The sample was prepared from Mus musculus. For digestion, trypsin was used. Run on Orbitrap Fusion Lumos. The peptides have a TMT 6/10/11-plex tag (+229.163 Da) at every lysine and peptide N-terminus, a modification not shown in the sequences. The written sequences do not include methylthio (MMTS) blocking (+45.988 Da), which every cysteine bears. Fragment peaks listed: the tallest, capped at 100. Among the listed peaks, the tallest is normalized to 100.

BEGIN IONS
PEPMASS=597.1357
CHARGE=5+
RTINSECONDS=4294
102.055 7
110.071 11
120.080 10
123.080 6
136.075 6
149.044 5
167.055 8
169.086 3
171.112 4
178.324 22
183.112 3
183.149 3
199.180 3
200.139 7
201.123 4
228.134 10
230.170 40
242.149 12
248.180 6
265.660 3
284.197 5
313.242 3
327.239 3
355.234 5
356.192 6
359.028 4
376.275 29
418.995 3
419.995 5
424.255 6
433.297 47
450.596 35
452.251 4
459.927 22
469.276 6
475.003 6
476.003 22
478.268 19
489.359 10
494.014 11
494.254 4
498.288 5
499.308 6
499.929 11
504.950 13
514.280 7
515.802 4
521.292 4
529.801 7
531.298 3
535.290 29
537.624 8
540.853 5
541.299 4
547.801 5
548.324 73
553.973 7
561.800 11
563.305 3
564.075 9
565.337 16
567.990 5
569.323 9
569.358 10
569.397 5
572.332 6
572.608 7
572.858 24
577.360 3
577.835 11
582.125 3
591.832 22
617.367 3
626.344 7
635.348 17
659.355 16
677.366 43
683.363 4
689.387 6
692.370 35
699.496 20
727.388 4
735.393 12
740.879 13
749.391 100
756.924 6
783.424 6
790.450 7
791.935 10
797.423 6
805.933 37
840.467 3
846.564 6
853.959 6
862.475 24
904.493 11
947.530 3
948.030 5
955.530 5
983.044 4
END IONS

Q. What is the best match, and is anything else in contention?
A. FRGHLDNISNNLLIGAINIEN(+0.98)GK, 0.99

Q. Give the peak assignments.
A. 376.275 is y1, 433.297 is y2, 548.324 is y3, 677.366 is y4, 790.450 is y5, 904.493 is y6, 955.530 is b6, 478.268 is b6²⁺, 535.290 is b7²⁺, 591.832 is b8²⁺, 635.348 is b9²⁺, 692.370 is b10²⁺, 749.391 is b11²⁺, 499.929 is b11³⁺, 805.933 is b12²⁺, 537.624 is b12³⁺, 862.475 is b13²⁺, 947.530 is b15²⁺, 983.044 is b16²⁺, 531.298 is y3-NH3, 659.355 is y4-H2O, 626.344 is b9-H2O²⁺, 683.363 is b10-H2O²⁺, 740.879 is b11-NH3²⁺, 797.423 is b12-NH3²⁺, 853.959 is b13-NH3²⁺, 171.112 is IG internal, 183.112 is IS-H2O internal, 200.139 is NI-CO internal, 201.123 is IS internal, 228.134 is NI internal, 242.149 is IGA internal, 284.197 is LIG internal, 355.234 is LIGA internal, 356.192 is GAIN internal, 102.055 is imm. E, 110.071 is imm. H, 120.080 is imm. F, 230.170 is cleaved tag, 948.030 is b15²⁺ isotope

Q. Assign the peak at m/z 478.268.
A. The ion at m/z 478.268 is b6²⁺, corresponding to the first 6 residues (FRGHLD), charge 2+.